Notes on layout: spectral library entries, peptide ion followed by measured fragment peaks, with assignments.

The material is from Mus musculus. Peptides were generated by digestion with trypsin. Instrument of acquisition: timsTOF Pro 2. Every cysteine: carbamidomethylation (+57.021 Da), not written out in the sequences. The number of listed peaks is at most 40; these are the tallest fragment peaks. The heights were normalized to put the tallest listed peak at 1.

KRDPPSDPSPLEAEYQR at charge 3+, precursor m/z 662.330
332.1852, 0.08 (b6-H2O++); 397.1729, 0.22 (internal DPPS); 398.7007, 0.17 (b7++); 400.1976, 0.06;
400.2298, 0.39 (b3); 420.2013, 0.06; 447.7257, 0.12; 467.2440, 0.07;
481.7385, 0.08 (b9-H2O++); 482.2386, 0.11; 490.7403, 0.24 (b9++); 497.2821, 0.11 (b4);
503.2521, 0.53 (y8++); 539.2692, 0.10 (b10++); 586.2817, 0.06; 595.2899, 0.14;
595.7995, 0.29; 651.3178, 0.09; 653.3083, 0.06; 656.6649, 0.07;
660.3325, 0.08 (b12++); 666.3219, 0.61 (y5); 667.3145, 0.08; 667.3921, 0.05;
669.2706, 0.07; 697.3566, 0.06; 778.3834, 0.17 (b7-H2O); 779.3708, 0.06 (b7-NH3);
793.3788, 0.16 (y14++); 794.8339, 0.06; 795.3625, 0.79 (y6); 796.3884, 1.00 (b7);
848.8872, 0.06; 908.4474, 0.22 (y7); 953.4874, 0.07; 962.4727, 0.30 (b9-H2O);
980.4778, 0.37 (b9); 1005.4979, 0.79 (y8); 1092.5392, 0.13 (y9); 1189.5896, 0.15 (y10)
Confidence in the match: almost certain

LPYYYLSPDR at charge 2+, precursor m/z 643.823
211.1432, 0.12 (b2); 233.1264, 0.09 (internal PY-CO); 250.1655, 0.06; 261.1210, 0.25 (internal PY);
299.1378, 0.31; 327.1291, 0.16; 347.1281, 0.06; 370.1690, 0.18 (y3-NH3);
374.2035, 0.15 (b3); 387.1963, 0.11 (y3); 424.1815, 0.24 (internal PYY); 432.2548, 0.18;
464.7573, 0.06; 474.2265, 0.37 (y4); 488.1597, 0.06; 499.2811, 0.06;
509.2712, 0.06; 510.2658, 0.06; 528.2880, 0.13; 559.2540, 0.12;
587.2444, 0.13 (internal PYYY); 587.2792, 0.28 (y9++); 587.3121, 0.71 (y5); 590.2646, 0.06;
602.3595, 0.07; 631.3264, 0.09; 720.3057, 0.06; 750.3789, 0.67 (y6);
777.4346, 0.07; 856.4565, 0.06; 865.4015, 0.11; 866.4341, 0.07;
896.4106, 0.06 (y7-NH3); 897.4354, 0.06; 906.4905, 0.06; 913.4390, 1.00 (y7);
928.5139, 0.11; 929.9537, 0.06; 1076.5070, 0.71 (y8); 1173.5610, 0.16 (y9)
Confidence in the match: almost certain

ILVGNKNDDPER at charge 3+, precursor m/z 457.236
216.0972, 0.04; 226.1198, 0.10; 258.1412, 0.06; 262.1520, 0.06;
284.1435, 0.04; 326.1352, 0.04; 341.1456, 0.04; 366.1711, 0.05;
384.1843, 0.06 (y3-NH3); 401.2122, 1.00 (y3); 403.2157, 0.10; 437.2045, 0.06 (y7++);
453.2113, 0.04; 474.1828, 0.04; 486.2994, 0.04; 494.2263, 0.09 (y8++);
508.7469, 0.07; 514.2227, 0.04 (y9-NH3++); 514.2817, 0.05; 514.7234, 0.05 (y9-NH3++ isotope);
516.2390, 0.18 (y4); 522.7362, 0.13 (y9++); 528.7234, 0.04; 535.2480, 0.06;
564.2571, 0.05; 572.2716, 0.07 (y10++); 584.3079, 0.05; 627.2307, 0.04;
629.3107, 0.09; 631.2592, 0.04; 631.2710, 0.07 (y5); 728.2782, 0.08 (y6-NH3);
737.3171, 0.06; 743.3322, 0.04; 745.3105, 0.38 (y6); 873.4077, 0.06 (y7);
874.3915, 0.06; 987.4399, 0.09 (y8); 1027.4442, 0.09 (y9-NH3); 1044.4694, 0.06 (y9)
Confidence in the match: almost certain